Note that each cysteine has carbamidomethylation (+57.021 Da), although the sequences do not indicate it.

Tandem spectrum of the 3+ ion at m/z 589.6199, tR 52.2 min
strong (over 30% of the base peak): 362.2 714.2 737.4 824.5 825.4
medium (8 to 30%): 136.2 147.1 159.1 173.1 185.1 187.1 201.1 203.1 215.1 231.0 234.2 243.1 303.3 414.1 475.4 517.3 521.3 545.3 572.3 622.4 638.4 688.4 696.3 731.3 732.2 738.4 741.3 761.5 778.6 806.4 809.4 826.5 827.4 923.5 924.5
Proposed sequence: DDSNLEGIVSDFISQK, probability 0.99
Modified residues: none
Elemental formula: C75H119N19O30
Precursor error: +0.5 ppm
Bond coverage: 10 of 15
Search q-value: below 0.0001
Source protein: acetate--CoA ligase (Nmar_0866, A9A1C7)
Protein's organism: Nitrosopumilus maritimus
Observed mass: 1765.838 Da
Assignments:
147.1 y1
362.2 y3
475.4 y4
622.4 y5
737.4 y6
824.5 y7
923.5 y8
231.0 b2
545.3 b5
731.3 b7
806.4 y7-H2O
414.1 b4-H2O
714.2 b7-NH3
827.4 b8-NH3
203.1 a2
517.3 a5
825.4 y7 M+1
924.5 y8 M+1

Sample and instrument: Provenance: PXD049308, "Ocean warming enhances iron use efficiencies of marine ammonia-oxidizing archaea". Species: Nitrosopumilus maritimus SCM1. Experimental condition: strain: SCM1; material: whole cells; medium: trace metal clean medium with 1 mM ammonia. The proteins were cleaved with trypsin. Source instrument: Orbitrap Fusion. Fragment m/z values are accurate only to about 0.5.